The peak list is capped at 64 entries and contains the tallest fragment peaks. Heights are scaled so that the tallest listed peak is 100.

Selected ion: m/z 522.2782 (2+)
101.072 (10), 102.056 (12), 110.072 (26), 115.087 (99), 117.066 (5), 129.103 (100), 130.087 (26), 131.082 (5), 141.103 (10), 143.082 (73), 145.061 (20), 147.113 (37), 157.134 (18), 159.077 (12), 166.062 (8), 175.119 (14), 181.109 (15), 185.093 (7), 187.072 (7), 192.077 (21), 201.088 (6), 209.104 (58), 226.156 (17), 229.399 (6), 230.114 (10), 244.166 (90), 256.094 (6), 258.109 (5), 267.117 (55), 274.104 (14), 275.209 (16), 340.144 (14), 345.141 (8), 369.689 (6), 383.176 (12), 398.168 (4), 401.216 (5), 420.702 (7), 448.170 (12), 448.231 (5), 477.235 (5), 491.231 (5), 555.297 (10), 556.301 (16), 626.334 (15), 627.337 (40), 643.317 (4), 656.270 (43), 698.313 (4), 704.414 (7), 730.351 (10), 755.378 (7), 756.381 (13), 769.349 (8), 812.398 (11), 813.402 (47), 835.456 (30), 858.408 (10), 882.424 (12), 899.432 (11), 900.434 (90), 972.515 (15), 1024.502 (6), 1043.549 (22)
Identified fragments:
m/z 147.113: y(1) +K
m/z 275.209: y(2) +K
m/z 704.414: y(6)
m/z 835.456: y(7) +M
m/z 972.515: y(8) +H
m/z 209.104: b(2) +AH
m/z 340.144: b(3) +M
m/z 656.270: b(6) +MNA
m/z 769.349: b(7) +I
m/z 129.103: y(1)-H2O
m/z 130.087: y(1)-NH3
m/z 181.109: a(2)
m/z 1043.549: prec
m/z 448.170: int. MMNA
m/z 110.072: H immonium
Top hit: AHMMNAIKK (prob. 0.99)
Molecular formula: C44H78N14O11S2
Theoretical neutral mass: 1042.5416 Da
Intensity explained: 33%
Precursor neutral mass: 1042.542 Da
Residues the ladder does not order: M4-A6

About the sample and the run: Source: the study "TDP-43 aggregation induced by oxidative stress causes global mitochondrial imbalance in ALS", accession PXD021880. Sample: Mus musculus. Protease: trypsin. The experiment used Q Exactive HF as its mass spectrometer. The peak lists were processed by MaxQuant, which moves fragments of known charge to their 1+ m/z.